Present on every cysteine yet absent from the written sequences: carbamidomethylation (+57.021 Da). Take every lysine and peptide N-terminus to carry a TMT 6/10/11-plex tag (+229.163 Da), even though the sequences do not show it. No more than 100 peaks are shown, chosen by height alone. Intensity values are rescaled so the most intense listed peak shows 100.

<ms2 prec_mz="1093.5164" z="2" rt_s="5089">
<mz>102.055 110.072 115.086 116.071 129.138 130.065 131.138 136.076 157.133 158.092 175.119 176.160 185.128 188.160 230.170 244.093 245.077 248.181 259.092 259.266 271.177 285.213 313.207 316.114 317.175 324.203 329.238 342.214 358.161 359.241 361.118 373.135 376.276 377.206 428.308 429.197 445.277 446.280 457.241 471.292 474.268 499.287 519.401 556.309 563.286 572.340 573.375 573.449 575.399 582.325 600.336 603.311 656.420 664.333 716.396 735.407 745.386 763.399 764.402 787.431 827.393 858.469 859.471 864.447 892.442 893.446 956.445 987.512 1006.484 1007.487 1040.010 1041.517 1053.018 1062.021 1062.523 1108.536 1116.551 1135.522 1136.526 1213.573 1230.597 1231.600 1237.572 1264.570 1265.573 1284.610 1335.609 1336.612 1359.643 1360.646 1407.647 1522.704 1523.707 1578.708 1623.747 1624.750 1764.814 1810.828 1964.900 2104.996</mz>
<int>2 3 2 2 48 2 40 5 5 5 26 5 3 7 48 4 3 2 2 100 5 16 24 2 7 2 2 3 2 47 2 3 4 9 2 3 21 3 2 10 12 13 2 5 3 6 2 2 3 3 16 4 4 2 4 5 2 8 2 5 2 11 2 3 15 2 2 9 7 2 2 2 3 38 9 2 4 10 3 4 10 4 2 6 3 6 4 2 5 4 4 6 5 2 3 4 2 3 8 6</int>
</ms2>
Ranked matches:
- M[Oxidation]WTYENEEAAIEDALR (99%)
Modifications: oxidation on M1
Formula: C92[13C]4H145N22[15N]O33S
Intensity explained: 56%
Backbone bonds with an ion: 14 of 15
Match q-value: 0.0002
Species: Bacillus subtilis
Observed mass: 2185.018 Da
Peaks accounted for: 102.06: Imm-E, 129.14: tag reporter, 131.14: tag reporter, 136.08: Imm-Y, 158.09: y1-17, 175.12: y1, 230.17: cleaved tag, 271.18: y2-17, 316.11: internal EDA, 342.21: y3-17, 358.16: internal IED, 359.24: y3, 373.14: internal ENE, 377.21: b1, 429.20: internal AIED, 457.24: y4-17, 474.27: y4, 499.29: b2-64, 563.29: b2, 600.34: b3-64, 603.31: y5, 664.33: b3, 716.40: y6, 763.40: b4-64, 764.40: b4-64 iso1, 787.43: y7, 827.39: b4, 858.47: y8, 859.47: y8 iso1, 892.44: b5-64, 893.45: b5-64 iso1, 956.45: b5, 987.51: y9, 1006.48: b6-64, 1007.49: b6-64 iso1, 1116.55: y10, 1135.52: b7-64, 1136.53: b7-64 iso1, 1213.57: y11-17, 1230.60: y11, 1231.60: y11 iso1, 1264.57: b8-64, 1265.57: b8-64 iso1, 1335.61: b9-64, 1336.61: b9-64 iso1, 1359.64: y12, 1360.65: y12 iso1, 1522.70: y13, 1523.71: y13 iso1, 1623.75: y14, 1624.75: y14 iso1

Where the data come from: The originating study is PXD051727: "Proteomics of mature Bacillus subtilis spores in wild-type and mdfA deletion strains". The sample originates from Bacillus subtilis PY79. Experimental condition: strain: PY79; material: mature spores; extract: high pH reversed-phase peptide fraction; fraction: 1. Peptides were produced with trypsin as the protease. Tandem mass spectra were obtained on Orbitrap Fusion.